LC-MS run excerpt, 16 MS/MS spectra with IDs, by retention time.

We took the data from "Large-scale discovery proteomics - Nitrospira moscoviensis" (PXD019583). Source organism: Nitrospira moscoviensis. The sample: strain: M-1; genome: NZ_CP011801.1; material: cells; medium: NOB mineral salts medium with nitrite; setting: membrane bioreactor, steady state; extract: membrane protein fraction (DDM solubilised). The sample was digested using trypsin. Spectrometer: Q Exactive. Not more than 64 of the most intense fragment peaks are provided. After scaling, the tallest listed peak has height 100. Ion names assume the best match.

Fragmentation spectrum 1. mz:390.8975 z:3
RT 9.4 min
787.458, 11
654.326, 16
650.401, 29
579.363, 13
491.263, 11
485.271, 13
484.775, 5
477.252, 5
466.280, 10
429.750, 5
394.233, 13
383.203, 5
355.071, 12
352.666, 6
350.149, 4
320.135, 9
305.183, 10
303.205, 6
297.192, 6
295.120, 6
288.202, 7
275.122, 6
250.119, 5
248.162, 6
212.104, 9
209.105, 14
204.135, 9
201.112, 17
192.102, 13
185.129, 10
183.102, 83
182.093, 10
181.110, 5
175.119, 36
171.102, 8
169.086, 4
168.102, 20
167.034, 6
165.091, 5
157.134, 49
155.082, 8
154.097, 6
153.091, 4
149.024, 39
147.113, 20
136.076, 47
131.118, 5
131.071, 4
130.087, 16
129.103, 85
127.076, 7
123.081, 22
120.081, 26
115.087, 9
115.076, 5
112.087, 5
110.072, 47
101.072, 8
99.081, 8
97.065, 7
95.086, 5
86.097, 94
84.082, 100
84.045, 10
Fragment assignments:
- 84.045: Imm-Q-NH3
- 84.082: Imm-K-NH3
- 86.097: Imm-L/I
- 101.072: Imm-Q
- 110.072: Imm-H
- 112.087: Imm-R-NH3
- 136.076: Imm-Y
- 157.134: a2
- 175.119: y1
- 185.129: b2
- 394.233: y6++
- 429.750: y7++
- 466.280: y3
- 485.271: y8-NH3++
- 579.363: y4
- 650.401: y5
- 787.458: y6
First choice: ALQAHALYKR
Estimated probability: 99%
PTMs: none | Elemental formula: C53H87N17O13 | Matched intensity: 45%

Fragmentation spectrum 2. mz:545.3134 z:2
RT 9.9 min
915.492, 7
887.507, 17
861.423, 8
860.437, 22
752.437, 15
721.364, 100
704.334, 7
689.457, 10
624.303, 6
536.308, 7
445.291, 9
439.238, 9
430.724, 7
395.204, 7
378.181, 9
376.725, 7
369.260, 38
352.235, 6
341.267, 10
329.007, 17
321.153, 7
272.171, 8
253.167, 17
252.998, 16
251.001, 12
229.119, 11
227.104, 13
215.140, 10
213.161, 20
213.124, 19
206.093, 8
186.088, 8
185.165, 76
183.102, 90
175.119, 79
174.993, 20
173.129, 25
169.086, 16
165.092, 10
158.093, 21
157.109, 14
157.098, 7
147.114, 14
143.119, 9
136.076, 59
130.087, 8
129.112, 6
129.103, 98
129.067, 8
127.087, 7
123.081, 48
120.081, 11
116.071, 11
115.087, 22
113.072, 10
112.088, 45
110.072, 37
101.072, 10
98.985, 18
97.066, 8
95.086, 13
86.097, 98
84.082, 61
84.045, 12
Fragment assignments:
- 86.097: Imm-L/I
- 101.072: AG-CO internal
- 112.088: Imm-R-NH3
- 129.067: AG internal
- 136.076: Imm-Y
- 157.109: y1-H2O
- 158.093: y1-NH3
- 175.119: y1
- 185.165: a2
- 213.161: b2
- 253.167: b5-H2O++
- 321.153: y2-NH3
- 341.267: a3
- 352.235: b3-NH3
- 369.260: b3
- 376.725: b8++
- 378.181: y3-NH3
- 395.204: y3
- 430.724: y8-NH3++
- 439.238: y8++
- 536.308: prec-H2O++
- 624.303: y6
- 704.334: y7-NH3
- 721.364: y7
- 752.437: b8
- 860.437: y8-NH3
- 887.507: a9
- 915.492: b9
First choice: VIRPGTAGYR
Estimated probability: 99%
PTMs: none | Elemental formula: C48H80N16O13 | Matched intensity: 51%

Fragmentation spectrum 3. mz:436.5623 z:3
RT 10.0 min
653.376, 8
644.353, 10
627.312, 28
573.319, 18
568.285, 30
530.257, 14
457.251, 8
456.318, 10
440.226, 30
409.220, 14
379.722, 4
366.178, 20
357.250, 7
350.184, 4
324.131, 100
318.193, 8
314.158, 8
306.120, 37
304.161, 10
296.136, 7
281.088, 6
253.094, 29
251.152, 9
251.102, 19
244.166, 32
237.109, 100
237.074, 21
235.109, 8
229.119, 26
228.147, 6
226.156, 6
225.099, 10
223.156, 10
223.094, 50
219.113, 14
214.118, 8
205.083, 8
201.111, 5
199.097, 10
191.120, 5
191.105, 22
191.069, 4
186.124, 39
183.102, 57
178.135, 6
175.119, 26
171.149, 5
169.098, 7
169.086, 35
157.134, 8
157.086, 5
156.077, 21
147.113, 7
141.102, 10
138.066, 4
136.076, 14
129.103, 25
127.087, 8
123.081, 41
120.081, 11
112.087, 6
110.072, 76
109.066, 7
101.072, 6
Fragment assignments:
- 101.072: Imm-Q
- 112.087: Imm-R-NH3
- 175.119: y1
- 228.147: b2
- 304.161: y2
- 314.158: y5++
- 440.226: b4
- 530.257: y4
- 568.285: b5
- 627.312: y5
First choice: RAPDQIPPEER
Estimated probability: 90%
PTMs: none | Elemental formula: C55H90N18O19 | Matched intensity: 13%

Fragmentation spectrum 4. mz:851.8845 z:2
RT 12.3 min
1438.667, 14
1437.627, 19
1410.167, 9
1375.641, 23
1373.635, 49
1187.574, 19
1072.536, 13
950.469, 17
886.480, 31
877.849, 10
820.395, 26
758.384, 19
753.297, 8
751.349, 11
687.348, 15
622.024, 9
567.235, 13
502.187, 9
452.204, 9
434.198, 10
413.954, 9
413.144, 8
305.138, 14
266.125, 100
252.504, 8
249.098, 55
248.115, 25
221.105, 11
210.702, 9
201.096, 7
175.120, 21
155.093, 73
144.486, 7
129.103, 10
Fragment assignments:
- 175.120: y1
- 248.115: b2-H2O
- 249.098: b2-NH3
- 266.125: b2
- 434.198: b3-H2O
- 452.204: b3
- 567.235: b4
- 751.349: y7
- 753.297: b6
- 758.384: y8-CH4SO
- 886.480: y9-CH4SO
- 950.469: y9
- 1072.536: y11-CH4SO
- 1187.574: y12-CH4SO
- 1437.627: y13
First choice: HQWDADKASAEM[Oxidation]AAR
Estimated probability: 90%
PTMs: oxidation on M12 | Elemental formula: C70H107N23O25S | Matched intensity: 54%

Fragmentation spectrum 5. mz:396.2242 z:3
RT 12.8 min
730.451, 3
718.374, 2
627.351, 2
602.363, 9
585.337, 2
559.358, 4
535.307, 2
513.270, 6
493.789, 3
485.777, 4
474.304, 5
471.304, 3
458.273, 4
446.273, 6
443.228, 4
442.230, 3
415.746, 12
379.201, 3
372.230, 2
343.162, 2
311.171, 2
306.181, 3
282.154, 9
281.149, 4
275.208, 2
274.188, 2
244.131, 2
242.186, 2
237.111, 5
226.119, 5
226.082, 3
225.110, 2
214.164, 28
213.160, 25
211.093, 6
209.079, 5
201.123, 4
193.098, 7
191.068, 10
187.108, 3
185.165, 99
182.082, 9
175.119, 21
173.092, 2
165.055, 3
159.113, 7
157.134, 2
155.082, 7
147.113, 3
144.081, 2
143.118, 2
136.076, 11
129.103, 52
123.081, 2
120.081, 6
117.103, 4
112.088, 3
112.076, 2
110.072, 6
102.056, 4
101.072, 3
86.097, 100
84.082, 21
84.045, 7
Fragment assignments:
- 84.045: Imm-E-H2O
- 86.097: Imm-L/I
- 102.056: a1
- 112.088: Imm-R-NH3
- 173.092: a2
- 175.119: y1
- 226.119: GVS-H2O internal
- 244.131: GVS internal
- 372.230: y6++
- 415.746: y7++
- 493.789: y9++
- 627.351: y5-NH3
First choice: EAGVSVEAIRR
Estimated probability: 90%
PTMs: none | Elemental formula: C49H87N17O17 | Matched intensity: 28%

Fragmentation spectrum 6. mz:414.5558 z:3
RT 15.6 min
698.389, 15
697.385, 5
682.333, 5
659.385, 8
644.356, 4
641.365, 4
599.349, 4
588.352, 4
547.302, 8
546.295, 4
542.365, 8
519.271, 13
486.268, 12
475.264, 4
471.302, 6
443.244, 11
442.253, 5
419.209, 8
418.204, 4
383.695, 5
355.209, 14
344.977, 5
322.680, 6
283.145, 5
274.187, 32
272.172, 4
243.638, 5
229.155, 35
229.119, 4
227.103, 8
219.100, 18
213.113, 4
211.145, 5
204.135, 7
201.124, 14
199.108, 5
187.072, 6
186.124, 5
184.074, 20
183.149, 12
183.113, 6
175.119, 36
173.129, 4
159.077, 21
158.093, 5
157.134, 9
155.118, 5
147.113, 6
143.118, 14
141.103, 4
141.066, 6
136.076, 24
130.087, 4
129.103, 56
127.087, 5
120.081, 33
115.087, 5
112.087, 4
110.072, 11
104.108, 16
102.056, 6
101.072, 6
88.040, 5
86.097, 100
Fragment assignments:
- 86.097: Imm-L/I
- 88.040: a1
- 101.072: Imm-Q
- 102.056: Imm-E
- 112.087: Imm-R-NH3
- 158.093: y1-NH3
- 159.077: a2
- 175.119: y1
- 187.072: b2
- 418.204: y3
- 443.244: y7++
- 546.295: y4
- 659.385: y5
First choice: DAGLPELKQDR
Estimated probability: 99%
PTMs: none | Elemental formula: C52H88N16O19 | Matched intensity: 29%

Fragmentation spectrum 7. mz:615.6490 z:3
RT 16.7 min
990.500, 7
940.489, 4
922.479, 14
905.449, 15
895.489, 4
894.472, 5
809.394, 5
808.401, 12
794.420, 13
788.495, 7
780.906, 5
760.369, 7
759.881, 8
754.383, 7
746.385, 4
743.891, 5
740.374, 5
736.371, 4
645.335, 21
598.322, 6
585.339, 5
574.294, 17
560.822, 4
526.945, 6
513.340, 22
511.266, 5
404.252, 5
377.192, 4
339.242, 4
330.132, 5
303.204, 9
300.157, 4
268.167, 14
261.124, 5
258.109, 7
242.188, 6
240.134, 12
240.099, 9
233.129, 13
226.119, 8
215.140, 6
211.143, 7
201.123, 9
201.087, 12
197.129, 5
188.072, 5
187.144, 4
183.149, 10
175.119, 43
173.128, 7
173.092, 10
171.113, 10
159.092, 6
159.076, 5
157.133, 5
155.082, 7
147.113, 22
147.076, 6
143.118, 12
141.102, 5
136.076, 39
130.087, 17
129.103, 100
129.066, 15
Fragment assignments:
- 136.076: Imm-Y
- 175.119: y1
- 240.099: b2-H2O
- 258.109: b2
- 574.294: y5
- 645.335: y6
- 743.891: y14++
- 754.383: b7-H2O
- 794.420: y15++
- 808.401: y7
- 905.449: y8
- 922.479: b9-H2O
- 940.489: b9
First choice: EQTSGRLPAPYAGQVDR
Estimated probability: 90%
PTMs: none | Elemental formula: C78H125N25O27 | Matched intensity: 30%

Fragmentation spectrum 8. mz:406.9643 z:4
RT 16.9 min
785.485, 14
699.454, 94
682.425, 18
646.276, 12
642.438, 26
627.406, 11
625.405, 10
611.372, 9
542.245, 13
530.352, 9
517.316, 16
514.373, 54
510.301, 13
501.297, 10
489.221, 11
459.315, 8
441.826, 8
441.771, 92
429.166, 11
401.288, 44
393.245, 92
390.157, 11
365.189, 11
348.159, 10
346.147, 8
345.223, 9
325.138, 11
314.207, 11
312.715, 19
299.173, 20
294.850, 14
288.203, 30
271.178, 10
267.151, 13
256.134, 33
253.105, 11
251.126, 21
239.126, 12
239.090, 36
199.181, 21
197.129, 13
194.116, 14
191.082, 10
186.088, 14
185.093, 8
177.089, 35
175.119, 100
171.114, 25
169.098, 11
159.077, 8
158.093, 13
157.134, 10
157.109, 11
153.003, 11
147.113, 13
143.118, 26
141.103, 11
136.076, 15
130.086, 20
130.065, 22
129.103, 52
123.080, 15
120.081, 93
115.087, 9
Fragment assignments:
- 157.109: y1-H2O
- 158.093: y1-NH3
- 175.119: y1
- 294.850: y7+++
- 393.245: y6++
- 429.166: b4-CH4SO
- 441.771: y7++
- 510.301: y8++
- 542.245: b5-CH4SO
- 611.372: PMIIR internal
- 785.485: y6
First choice: M[Oxidation]EESIHPPMIIRR
Estimated probability: 90%
PTMs: oxidation on M1 | Elemental formula: C69H117N21O20S2 | Matched intensity: 26%

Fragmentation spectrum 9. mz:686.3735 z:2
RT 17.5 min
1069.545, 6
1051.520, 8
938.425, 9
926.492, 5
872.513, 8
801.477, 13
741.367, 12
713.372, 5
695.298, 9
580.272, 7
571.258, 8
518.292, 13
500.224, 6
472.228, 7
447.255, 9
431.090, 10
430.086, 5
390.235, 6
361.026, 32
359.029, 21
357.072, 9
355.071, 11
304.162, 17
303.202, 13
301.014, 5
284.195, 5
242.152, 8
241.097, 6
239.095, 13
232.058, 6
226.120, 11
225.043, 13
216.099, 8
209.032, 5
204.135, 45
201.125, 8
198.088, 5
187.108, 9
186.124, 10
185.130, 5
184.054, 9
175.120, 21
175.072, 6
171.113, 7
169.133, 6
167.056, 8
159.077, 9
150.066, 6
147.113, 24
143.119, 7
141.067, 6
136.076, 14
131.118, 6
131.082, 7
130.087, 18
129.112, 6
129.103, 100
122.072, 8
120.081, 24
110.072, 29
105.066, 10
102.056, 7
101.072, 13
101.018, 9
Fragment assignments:
- 110.072: Imm-H
- 120.081: Imm-F
- 129.103: y1-H2O
- 130.087: y1-NH3
- 131.082: a2
- 141.067: b2-H2O
- 147.113: y1
- 159.077: b2
- 186.124: y2-H2O
- 187.108: y2-NH3
- 198.088: AGS-H2O internal
- 204.135: y2
- 216.099: AGS internal
- 284.195: GLI internal
- 303.202: y3
- 390.235: y4
- 447.255: y5
- 472.228: a5
- 500.224: b5
- 518.292: y6
- 571.258: b6
- 713.372: a8
- 741.367: b8
- 801.477: y9
- 872.513: y10
- 1051.520: b12-H2O
- 1069.545: b12
First choice: GTFGHAGLIAGSVGK
Estimated probability: 99%
PTMs: none | Elemental formula: C61H98N18O18 | Matched intensity: 54%

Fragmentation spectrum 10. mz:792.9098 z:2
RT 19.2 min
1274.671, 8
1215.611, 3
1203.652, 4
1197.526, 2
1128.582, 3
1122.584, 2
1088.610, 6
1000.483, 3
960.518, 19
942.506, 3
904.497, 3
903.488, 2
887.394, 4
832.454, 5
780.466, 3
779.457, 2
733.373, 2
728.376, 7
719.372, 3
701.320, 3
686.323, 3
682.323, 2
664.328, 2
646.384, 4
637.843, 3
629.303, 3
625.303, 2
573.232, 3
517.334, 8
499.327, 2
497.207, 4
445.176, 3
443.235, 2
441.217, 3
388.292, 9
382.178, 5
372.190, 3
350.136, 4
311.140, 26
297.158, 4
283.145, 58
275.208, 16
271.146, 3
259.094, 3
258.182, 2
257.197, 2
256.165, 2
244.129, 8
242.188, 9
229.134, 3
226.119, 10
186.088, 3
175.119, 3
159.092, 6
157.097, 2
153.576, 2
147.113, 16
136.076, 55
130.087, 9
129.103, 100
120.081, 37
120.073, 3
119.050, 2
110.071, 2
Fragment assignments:
- 120.081: Imm-F
- 129.103: y1-H2O
- 130.087: y1-NH3
- 136.076: Imm-Y
- 147.113: y1
- 159.092: Imm-W
- 242.188: LK internal
- 244.129: DK internal
- 257.197: y2-H2O
- 258.182: y2-NH3
- 259.094: EE internal
- 275.208: y2
- 283.145: a2
- 311.140: b2
- 350.136: YAD internal
- 372.190: ADKG internal
- 382.178: b3
- 388.292: y3
- 445.176: WEE internal
- 497.207: b4
- 499.327: y4-H2O
- 517.334: y4
- 625.303: b5
- 637.843: y11++
- 646.384: y5
- 682.323: b6
- 719.372: y12++
- 832.454: y6
- 903.488: y7
- 904.497: y7 M+1
- 942.506: y8-H2O
- 960.518: y8
- 1088.610: y9
- 1197.526: b10
- 1203.652: y10
- 1274.671: y11
First choice: FYADKGAWEELKK
Estimated probability: 99%
PTMs: none | Elemental formula: C75H109N17O21 | Matched intensity: 84%

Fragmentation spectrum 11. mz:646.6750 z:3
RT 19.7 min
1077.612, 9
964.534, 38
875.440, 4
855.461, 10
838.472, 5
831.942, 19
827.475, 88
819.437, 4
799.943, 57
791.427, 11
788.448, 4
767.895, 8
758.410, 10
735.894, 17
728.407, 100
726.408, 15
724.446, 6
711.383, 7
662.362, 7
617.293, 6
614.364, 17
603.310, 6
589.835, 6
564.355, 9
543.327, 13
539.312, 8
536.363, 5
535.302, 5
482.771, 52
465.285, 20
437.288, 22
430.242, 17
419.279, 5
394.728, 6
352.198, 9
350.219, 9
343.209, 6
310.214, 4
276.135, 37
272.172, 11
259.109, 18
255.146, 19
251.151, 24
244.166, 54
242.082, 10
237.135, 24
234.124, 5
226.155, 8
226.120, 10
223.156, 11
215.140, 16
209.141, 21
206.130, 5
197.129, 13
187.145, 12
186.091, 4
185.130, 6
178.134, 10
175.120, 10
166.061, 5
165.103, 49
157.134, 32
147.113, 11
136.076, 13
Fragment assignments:
- 147.113: y1
- 259.109: b2-NH3
- 276.135: b2
- 394.728: y6++
- 724.446: y6-CH4SO
- 726.408: y13-CH4SO++
- 758.410: y13++
- 788.448: y6
- 799.943: y14-CH4SO++
- 831.942: y14++
First choice: FQFGTGRLENPM[Oxidation]QIRK
Estimated probability: 90%
PTMs: oxidation on M12 | Elemental formula: C85H136N26O24S | Matched intensity: 17%

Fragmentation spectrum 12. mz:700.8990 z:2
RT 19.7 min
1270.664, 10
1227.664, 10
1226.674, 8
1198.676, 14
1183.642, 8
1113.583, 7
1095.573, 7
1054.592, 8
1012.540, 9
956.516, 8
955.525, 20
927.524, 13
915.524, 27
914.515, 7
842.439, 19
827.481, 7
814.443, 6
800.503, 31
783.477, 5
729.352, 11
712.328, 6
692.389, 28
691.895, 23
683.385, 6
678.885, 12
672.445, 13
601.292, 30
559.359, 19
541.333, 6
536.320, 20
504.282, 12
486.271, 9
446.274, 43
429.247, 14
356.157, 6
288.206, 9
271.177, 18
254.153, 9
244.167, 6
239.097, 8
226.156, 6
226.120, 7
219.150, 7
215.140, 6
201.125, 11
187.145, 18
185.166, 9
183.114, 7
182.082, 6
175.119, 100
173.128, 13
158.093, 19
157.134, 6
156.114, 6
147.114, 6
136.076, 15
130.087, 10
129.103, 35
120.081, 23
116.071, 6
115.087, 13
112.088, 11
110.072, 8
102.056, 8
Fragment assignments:
- 102.056: Imm-E
- 112.088: Imm-R-NH3
- 158.093: y1-NH3
- 173.128: a2
- 175.119: y1
- 183.114: b2-H2O
- 187.145: TL-CO internal
- 201.125: b2
- 215.140: TL internal
- 271.177: y2-NH3
- 288.206: y2
- 429.247: y4-NH3
- 446.274: y4
- 486.271: b4
- 536.320: y9++
- 559.359: y5
- 601.292: b5
- 672.445: y6
- 691.895: prec-H2O++
- 692.389: prec-NH3++
- 712.328: b6-NH3
- 729.352: b6
- 783.477: y7-NH3
- 800.503: y7
- 814.443: a7
- 842.439: b7
- 915.524: y8
- 927.524: a8
- 955.525: b8
- 1012.540: b9
- 1054.592: y9-NH3
- 1095.573: b10-H2O
- 1113.583: b10
- 1183.642: y10-NH3
- 1198.676: a11
- 1226.674: b11
- 1270.664: y11-NH3
First choice: LSERDQLIGTLR
Estimated probability: 99%
PTMs: none | Elemental formula: C59H105N19O20 | Matched intensity: 71%

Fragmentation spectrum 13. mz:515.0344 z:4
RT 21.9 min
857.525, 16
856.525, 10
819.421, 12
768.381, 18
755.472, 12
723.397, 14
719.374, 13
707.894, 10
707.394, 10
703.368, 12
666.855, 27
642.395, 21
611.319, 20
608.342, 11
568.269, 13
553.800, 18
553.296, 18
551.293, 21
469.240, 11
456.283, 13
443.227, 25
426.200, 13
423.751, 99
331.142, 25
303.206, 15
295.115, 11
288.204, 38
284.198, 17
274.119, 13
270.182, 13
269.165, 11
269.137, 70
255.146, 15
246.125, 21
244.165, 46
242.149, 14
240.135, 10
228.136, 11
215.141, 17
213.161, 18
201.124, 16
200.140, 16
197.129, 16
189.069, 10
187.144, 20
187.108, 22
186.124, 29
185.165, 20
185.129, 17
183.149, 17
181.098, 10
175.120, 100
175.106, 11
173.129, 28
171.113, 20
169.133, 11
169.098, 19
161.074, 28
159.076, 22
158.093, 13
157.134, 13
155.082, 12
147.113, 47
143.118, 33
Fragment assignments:
- 158.093: y1-NH3
- 161.074: a2
- 175.120: y1
- 189.069: b2
- 288.204: y2
- 608.342: y11++
- 642.395: y5
- 707.394: y13++
- 707.894: y13++ M+1
- 723.397: b7-H2O
- 755.472: y6
- 856.525: y7
First choice: GMDVKLPTSASNTIKPEIR
Estimated probability: 90%
PTMs: none | Elemental formula: C88H153N25O29S | Matched intensity: 21%

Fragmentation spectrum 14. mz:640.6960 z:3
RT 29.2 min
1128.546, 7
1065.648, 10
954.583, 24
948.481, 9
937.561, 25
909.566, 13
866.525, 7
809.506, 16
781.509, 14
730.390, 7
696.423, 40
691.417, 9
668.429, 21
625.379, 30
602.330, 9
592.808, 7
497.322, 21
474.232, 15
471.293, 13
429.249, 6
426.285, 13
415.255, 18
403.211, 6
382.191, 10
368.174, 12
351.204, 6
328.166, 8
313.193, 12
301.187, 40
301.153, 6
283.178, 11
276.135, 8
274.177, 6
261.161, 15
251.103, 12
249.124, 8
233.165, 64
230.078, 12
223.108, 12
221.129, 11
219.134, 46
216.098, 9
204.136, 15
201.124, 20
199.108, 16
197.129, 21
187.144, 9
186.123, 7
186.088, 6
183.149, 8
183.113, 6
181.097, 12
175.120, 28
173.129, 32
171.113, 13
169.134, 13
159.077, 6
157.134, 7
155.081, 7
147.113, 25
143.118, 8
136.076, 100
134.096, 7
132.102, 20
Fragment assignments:
- 132.102: y1
- 136.076: Imm-Y
- 201.124: y2-H2O
- 219.134: y2
- 313.193: b3
- 382.191: y3
- 426.285: b4
- 497.322: b5
- 625.379: b6
- 696.423: b7
- 781.509: a8
- 809.506: b8
- 866.525: b9
- 909.566: a10
- 937.561: b10
- 1065.648: b11
First choice: RGVLAQAIGAKPTFQYSI
Estimated probability: 99%
PTMs: none | Elemental formula: C88H142N24O24 | Matched intensity: 38%

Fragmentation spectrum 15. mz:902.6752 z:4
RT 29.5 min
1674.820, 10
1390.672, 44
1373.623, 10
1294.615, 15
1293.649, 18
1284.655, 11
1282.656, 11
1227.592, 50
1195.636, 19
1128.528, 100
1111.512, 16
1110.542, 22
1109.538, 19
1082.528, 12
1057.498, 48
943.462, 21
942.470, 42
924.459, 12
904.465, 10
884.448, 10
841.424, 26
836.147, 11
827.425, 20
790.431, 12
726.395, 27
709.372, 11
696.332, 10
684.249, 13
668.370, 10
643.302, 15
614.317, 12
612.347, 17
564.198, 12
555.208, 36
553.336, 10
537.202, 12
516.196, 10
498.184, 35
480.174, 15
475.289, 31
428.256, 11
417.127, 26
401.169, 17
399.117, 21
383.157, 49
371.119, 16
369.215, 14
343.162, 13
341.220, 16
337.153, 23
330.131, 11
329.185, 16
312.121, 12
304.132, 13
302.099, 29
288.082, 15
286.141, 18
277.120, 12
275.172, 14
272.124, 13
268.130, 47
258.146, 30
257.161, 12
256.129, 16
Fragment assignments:
- 256.129: PTG internal
- 257.161: y2-H2O
- 258.146: a3
- 268.130: b3-H2O
- 272.124: GVD internal
- 275.172: y2
- 277.120: EF internal
- 286.141: b3
- 288.082: DDG internal
- 302.099: DGE internal
- 329.185: SIQ internal
- 330.131: VDD internal
- 343.162: SPTG internal
- 369.215: PTGI internal
- 383.157: b4-H2O
- 401.169: b4
- 417.127: DDGE internal
- 428.256: ALDK internal
- 475.289: y4
- 498.184: b5-H2O
- 516.196: b5
- 553.336: PTGIAL internal
- 555.208: b6-H2O
- 612.347: y5
- 684.249: b7-H2O
- 709.372: y6-NH3
- 726.395: y6
- 841.424: y7
- 924.459: y8-H2O
- 942.470: y8
- 1057.498: y9
- 1111.512: y10-NH3
- 1128.528: y10
- 1227.592: y11
- 1284.655: y24-NH3++
- 1373.623: y12-NH3
- 1390.672: y12
- 1674.820: y15
First choice: EGVDDGEFSSPTGIALDKDGNIYVADTDNHSIQK
Estimated probability: 90%
PTMs: none | Elemental formula: C153H235N41O60 | Matched intensity: 71%

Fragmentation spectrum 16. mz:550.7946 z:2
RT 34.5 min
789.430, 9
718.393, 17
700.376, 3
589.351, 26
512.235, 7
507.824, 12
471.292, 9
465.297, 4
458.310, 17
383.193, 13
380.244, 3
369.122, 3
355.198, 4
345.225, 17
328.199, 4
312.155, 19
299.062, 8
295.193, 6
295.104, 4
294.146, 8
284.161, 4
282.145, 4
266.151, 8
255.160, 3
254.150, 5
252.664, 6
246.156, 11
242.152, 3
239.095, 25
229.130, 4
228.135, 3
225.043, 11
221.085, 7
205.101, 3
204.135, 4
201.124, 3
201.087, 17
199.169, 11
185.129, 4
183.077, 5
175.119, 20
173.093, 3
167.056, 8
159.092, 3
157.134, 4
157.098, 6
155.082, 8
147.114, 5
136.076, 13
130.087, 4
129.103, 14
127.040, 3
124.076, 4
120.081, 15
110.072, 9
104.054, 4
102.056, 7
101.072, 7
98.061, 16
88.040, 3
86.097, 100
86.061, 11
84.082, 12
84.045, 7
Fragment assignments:
- 84.045: a1
- 86.097: Imm-L/I
- 101.072: Imm-Q
- 102.056: Imm-E
- 104.054: Imm-M
- 157.134: LA-CO internal
- 173.093: AE-CO internal
- 175.119: y1
- 183.077: AE-H2O internal
- 185.129: LA internal
- 201.087: AE internal
- 201.124: SL internal
- 229.130: y2-NH3
- 246.156: y2
- 284.161: a3
- 294.146: b3-H2O
- 312.155: b3
- 328.199: y3-NH3
- 345.225: y3
- 355.198: a4
- 383.193: b4
- 458.310: y4
- 512.235: b5
- 589.351: y5
- 700.376: y6-H2O
- 718.393: y6
- 789.430: y7
First choice: [Gln->pyro-Glu]-QSLAEMIVAR
Estimated probability: 99%
PTMs: cyclisation to pyroglutamate on the N-terminus | Elemental formula: C47H81N13O15S | Matched intensity: 55%